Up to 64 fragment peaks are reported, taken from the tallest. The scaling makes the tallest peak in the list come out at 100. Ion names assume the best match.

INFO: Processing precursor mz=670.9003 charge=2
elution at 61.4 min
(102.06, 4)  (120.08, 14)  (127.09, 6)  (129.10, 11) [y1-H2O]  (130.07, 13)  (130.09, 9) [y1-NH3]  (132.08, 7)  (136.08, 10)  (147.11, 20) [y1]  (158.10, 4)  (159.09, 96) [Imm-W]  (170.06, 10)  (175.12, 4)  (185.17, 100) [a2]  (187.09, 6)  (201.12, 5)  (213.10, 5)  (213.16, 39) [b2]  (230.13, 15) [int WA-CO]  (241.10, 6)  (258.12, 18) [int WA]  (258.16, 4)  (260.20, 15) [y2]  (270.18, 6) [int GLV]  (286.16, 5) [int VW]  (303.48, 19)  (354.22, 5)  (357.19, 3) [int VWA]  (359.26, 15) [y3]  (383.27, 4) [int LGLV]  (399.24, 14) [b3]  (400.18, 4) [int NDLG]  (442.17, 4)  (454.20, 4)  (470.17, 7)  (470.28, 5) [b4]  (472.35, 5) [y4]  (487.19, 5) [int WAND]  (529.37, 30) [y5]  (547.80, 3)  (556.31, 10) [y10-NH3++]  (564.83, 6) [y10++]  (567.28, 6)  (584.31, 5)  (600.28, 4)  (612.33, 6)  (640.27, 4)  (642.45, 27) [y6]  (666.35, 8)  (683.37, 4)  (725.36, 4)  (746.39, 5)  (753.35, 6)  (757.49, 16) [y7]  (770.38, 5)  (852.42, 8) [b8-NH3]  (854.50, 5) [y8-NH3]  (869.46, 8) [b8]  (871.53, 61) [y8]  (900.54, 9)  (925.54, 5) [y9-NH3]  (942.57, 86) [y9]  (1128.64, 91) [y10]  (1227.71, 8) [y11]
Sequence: IVWANDLGLVLK
Estimated confidence: very high, 99%
Other candidates: none close
Mods: none
Formula: C64H105N15O16
Monoisotopic mass: 1339.7864 Da
Explained intensity: 79%
Bond coverage: 11 of 11
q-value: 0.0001
Protein: SD17909p (Cnx99A, Q86P47)
Position in protein: 189-200
Species: Drosophila melanogaster
Precursor neutral mass: 1339.786 Da
Stretches of unproven order: none

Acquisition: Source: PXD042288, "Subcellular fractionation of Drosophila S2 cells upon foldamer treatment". Source organism: Drosophila melanogaster. The study examines how synthetic foldamers that mimic double-stranded DNA affect the chromatin-bound proteome, with a focus on interference with the origin recognition complex. Drosophila cells were grown with 10 µM foldamer or without foldamer for 48 h, then separated into subcellular fractions for proteomic comparison. Recorded for this sample: material: cultured cells; medium: Schneider's Drosophila medium; time: 48 h. Digest: trypsin. The instrument in this experiment was Q Exactive HF; ions were fragmented by HCD.